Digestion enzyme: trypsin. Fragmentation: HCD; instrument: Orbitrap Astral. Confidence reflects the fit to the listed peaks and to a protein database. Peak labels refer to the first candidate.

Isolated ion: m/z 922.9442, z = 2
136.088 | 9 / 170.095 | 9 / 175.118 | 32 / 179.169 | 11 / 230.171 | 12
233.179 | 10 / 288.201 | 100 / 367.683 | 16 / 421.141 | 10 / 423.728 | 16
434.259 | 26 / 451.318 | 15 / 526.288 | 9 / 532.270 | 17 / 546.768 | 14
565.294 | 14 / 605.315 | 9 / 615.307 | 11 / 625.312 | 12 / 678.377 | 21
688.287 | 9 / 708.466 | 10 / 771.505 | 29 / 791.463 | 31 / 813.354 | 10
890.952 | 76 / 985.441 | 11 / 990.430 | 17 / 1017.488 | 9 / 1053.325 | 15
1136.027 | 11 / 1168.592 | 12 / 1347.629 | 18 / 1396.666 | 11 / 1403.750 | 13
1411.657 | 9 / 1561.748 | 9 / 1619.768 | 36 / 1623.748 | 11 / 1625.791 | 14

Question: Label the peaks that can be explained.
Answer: {"y1": 175.118, "y2": 288.201, "b1": 434.259, "y4": 532.270, "b2": 565.294, "y5-64": 615.307, "b3": 678.377, "b4": 791.463, "y8-64": 990.430, "y11-64": 1347.629}

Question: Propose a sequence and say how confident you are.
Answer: [TMTpro]-EMLIC[Carbamidomethyl]TNM[Oxidation]EDLR
Probability correct: 0.99

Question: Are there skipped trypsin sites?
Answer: Zero.